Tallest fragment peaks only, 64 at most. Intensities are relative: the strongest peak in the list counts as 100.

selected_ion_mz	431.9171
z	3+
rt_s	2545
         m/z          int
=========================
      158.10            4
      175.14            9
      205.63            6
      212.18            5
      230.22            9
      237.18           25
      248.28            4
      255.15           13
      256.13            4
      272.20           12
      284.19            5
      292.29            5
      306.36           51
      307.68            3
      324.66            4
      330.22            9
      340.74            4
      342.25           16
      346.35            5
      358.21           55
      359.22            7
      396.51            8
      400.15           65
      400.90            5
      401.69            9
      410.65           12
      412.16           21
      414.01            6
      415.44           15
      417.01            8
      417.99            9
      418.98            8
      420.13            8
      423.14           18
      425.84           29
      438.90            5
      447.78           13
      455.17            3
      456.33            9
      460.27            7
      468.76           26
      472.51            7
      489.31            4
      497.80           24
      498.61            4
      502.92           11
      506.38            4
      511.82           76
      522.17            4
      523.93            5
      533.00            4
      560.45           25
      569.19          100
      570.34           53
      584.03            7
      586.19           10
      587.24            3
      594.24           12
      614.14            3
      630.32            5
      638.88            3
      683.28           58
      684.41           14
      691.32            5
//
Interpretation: (tmt)-QPRPWQPR
Confidence in the match: high, 98%
Modifications: a TMT 6/10/11-plex tag on the N-terminus; Elemental formula: C56[13C]4H93N18[15N]O13; Precursor error: -0.8 ppm; Intensity explained: 50%; Protein match: Ribonucleases P/MRP protein subunit RPP25 (PAPYR_6540, A0ABQ8UJH5); Location: 154-161
Fragment ions: y1 = 175.14, y2 = 272.20, y3 = 400.15, y4 = 586.19, y5 = 683.28, y5++ = 342.25, y7++ = 468.76, b1 = 358.21, b2 = 455.17, b3++ = 306.36, b5++ = 447.78, b6++ = 511.82, b7++ = 560.45, b6-H2O++ = 502.92, a1 = 330.22, precursor-H2O+++ = 425.84, b1 13C = 359.22, y4 13C = 587.24, y5 13C = 684.41

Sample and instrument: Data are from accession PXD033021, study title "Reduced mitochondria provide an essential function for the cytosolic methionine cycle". The sample was taken from Paratrimastix pyriformis. Sample conditions: material: cells; tmt channels: differential centrifugation subcellular fractions (LOPIT). The proteins were cleaved with trypsin. Spectra were acquired by CID fragmentation; the instrument was Orbitrap Fusion. Fragment m/z values are accurate only to about 0.5.